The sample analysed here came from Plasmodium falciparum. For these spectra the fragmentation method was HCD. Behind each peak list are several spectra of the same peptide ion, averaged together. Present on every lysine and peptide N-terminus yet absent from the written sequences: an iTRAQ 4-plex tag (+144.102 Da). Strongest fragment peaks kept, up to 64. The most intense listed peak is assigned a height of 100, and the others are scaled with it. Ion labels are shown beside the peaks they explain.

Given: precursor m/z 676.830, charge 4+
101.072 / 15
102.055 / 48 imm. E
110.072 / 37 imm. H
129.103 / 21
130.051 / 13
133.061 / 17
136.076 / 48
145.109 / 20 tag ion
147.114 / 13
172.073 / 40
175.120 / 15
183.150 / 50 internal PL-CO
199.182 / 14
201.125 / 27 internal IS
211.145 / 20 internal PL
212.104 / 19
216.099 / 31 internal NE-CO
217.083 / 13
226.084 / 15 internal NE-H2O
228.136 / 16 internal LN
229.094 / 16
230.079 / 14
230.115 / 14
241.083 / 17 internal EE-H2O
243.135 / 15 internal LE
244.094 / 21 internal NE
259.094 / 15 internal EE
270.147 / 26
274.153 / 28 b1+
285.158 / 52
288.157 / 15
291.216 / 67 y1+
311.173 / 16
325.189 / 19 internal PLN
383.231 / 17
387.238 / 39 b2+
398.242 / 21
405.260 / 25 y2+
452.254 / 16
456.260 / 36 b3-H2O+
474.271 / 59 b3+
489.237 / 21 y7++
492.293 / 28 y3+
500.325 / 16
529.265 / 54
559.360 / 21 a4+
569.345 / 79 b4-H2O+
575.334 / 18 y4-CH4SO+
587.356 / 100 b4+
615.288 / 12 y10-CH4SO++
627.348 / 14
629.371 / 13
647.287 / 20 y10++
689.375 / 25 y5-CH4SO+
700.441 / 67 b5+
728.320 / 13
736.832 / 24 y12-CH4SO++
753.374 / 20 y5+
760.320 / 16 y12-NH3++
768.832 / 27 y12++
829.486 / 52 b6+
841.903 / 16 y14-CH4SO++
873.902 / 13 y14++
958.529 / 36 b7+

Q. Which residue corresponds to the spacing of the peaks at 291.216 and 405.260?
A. Spacing 114.044 -> asparagine (N), residue mass 114.043.

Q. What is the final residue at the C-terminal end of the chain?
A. Lysine, written K.

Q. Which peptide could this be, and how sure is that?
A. EISLLEEPLNENSDSHNM[Oxidation]SNK
Conf.: high, 99%

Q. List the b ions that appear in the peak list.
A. b1, b2, b3, b4, b5, b6 and b7.